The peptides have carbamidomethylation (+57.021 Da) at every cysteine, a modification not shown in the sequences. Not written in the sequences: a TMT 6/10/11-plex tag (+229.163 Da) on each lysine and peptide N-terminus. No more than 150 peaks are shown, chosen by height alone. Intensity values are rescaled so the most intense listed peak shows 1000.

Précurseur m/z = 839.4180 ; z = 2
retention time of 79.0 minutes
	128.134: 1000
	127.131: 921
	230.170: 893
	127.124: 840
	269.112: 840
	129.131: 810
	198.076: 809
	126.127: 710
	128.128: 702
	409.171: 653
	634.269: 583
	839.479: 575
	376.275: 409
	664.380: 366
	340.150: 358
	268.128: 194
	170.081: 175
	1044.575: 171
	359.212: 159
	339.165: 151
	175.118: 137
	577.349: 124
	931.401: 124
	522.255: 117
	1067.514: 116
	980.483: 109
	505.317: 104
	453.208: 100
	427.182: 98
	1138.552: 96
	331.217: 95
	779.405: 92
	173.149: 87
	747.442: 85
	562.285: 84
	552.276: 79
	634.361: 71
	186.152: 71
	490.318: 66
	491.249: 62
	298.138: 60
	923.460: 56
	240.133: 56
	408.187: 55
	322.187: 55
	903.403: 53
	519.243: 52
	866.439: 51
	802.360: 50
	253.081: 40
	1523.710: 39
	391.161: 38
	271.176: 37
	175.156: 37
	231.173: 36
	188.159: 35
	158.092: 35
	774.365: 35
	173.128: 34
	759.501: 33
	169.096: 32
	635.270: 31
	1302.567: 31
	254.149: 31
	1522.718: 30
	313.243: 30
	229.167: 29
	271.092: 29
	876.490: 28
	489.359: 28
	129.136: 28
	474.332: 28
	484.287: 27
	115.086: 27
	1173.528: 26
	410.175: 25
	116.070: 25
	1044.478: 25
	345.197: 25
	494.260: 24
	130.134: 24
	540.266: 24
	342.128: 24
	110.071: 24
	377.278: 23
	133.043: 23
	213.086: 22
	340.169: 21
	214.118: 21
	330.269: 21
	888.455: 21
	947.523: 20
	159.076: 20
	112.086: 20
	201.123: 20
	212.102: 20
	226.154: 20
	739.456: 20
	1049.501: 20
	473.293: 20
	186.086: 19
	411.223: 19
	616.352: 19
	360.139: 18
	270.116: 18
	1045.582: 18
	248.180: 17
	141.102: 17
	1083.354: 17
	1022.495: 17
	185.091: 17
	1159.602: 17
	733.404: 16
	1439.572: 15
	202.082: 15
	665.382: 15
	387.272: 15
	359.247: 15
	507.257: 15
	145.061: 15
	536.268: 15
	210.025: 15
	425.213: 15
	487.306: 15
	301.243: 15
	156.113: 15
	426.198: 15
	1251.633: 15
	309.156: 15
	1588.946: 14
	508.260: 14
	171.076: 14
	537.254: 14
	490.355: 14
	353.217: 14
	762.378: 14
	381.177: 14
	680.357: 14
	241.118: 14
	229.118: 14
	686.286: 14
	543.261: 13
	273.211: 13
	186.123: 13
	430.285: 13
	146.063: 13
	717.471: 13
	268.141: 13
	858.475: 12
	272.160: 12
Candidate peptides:
  ECDPAELEEK | 0.90
Mods: only the fixed ones; Chemical formula: C65[13C]8H118N14[15N]2O26S; Monoisotopic mass: 1676.8333 Da; Mass error: -7.1 ppm; From protein: Mediator of DNA damage checkpoint protein 1 (MDC1, Q14676); Position in protein: 927-936; Measured neutral mass: 1676.821 Da
Marked peaks: 128.134 reporter ion; 127.131 reporter ion; 230.170 tag ion; 127.124 reporter ion; 129.131 reporter ion; 126.127 reporter ion; 128.128 reporter ion; 634.269 b3; 376.275 y1; 1044.575 y7; 359.212 b1; 931.401 b6; 505.317 y2; 331.217 a1; 747.442 y4; 634.361 y3; 491.249 a2; 298.138 int. PAE; 903.403 a6; 519.243 b2; 802.360 b5; 231.173 tag ion iso1; 774.365 a5; 635.270 b3 iso1; 1302.567 b9; 876.490 y5; 129.136 reporter ion; 1173.528 b8; 1044.478 b7; 130.134 reporter ion; 540.266 int. PAELE; 377.278 y1 iso1; 133.043 imm. C(cam); 947.523 y6; 411.223 int. PAEL; 616.352 y3-H2O; 1045.582 y7 iso1; 1159.602 y8; 359.247 y1-NH3; 487.306 y2-H2O; 858.475 y5-H2O

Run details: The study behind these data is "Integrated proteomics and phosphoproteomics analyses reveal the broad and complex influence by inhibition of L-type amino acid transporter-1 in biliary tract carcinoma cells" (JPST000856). The analysed material came from Homo sapiens. Recorded for this sample: strain: KKU-055; material: biliary tract cancer cells; extract: whole proteome. enzyme=trypsin. Instrument of acquisition: Q Exactive.